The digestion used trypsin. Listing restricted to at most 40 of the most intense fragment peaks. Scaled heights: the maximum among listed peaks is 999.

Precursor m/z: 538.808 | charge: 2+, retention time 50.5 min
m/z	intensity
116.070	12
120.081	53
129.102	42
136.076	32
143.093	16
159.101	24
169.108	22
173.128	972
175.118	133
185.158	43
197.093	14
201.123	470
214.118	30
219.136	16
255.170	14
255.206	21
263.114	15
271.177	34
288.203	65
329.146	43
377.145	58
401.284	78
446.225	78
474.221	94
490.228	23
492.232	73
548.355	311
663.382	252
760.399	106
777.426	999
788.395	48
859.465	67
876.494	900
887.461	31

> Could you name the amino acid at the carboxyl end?
Arginine (R).

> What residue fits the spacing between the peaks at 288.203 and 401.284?
The step is 113.081; leucine or isoleucine (L/I) has residue mass 113.084 and matches it.

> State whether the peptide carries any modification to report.
No.

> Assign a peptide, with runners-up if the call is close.
SLVNDFIIR
P(correct): 0.99

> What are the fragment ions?
120.081 → Imm-F
173.128 → a2
175.118 → y1
201.123 → b2
214.118 → internal VN
271.177 → y2-NH3
288.203 → y2
329.146 → internal VND
377.145 → internal NDF
401.284 → y3
490.228 → internal NDFI
548.355 → y4
663.382 → y5
760.399 → y6-NH3
777.426 → y6
859.465 → y7-NH3
876.494 → y7

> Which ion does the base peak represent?
m/z 777.426: y6, the last 6 residues (NDFIIR), charge 1+.

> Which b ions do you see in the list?
b2.

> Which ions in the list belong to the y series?
y1, y2, y3, y4, y5, y6 and y7.